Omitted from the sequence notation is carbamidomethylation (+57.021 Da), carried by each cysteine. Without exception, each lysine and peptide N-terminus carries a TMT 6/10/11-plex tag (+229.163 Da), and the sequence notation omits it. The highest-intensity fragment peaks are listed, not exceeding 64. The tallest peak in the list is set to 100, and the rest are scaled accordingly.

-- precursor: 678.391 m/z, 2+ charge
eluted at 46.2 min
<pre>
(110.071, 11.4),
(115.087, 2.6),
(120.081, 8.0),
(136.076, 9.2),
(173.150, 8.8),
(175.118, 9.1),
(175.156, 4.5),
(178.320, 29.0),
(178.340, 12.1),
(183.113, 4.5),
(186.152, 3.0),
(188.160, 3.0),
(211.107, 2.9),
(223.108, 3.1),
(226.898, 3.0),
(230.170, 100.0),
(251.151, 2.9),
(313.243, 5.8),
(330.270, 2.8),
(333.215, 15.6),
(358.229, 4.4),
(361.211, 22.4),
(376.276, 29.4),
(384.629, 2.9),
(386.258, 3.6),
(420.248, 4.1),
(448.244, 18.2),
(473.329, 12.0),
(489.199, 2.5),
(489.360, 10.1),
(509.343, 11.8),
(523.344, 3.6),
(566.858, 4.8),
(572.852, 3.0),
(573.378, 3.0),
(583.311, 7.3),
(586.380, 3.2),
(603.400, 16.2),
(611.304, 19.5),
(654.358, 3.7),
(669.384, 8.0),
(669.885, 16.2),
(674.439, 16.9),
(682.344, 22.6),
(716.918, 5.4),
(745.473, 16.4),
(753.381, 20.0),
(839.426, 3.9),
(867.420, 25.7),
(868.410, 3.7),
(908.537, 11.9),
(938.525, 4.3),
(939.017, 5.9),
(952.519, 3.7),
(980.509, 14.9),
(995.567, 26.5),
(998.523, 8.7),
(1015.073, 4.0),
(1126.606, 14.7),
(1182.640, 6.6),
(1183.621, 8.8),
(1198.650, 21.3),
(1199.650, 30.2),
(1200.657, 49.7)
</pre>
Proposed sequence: MSYAANLK (99%)
Formula: C55[13C]8H104N12[15N]2O16S | Bonds covered: 7 of 7 | Protein: E3 ubiquitin-protein ligase UBR5 (UBR5, O95071) | Position in protein: 2102-2109 | Taxon: Homo sapiens | Observed mass: 1354.767 Da | Order not shown by the fragments: none
Peak identities:
y1	376.276
y2	489.360
y3	603.400
y4	674.439
y5	745.473
y6	908.537
y7	995.567
b1	361.211
b2	448.244
b3	611.304
b4	682.344
b5	753.381
b6	867.420
b7	980.509
y3-NH3	586.380
a1	333.215
a2	420.248
a3	583.311
a6	839.426
precursor-H2O 2+	669.384
precursor-NH3 2+	669.885
imm. Y	136.076
cleaved tag	230.170

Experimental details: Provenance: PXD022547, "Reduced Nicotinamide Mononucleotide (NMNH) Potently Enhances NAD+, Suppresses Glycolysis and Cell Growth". Material from Homo sapiens was analysed. Sample conditions: material: cultured cells. Proteins were subjected to digestion with trypsin. Spectra from Orbitrap Fusion Lumos, fragmentation method HCD.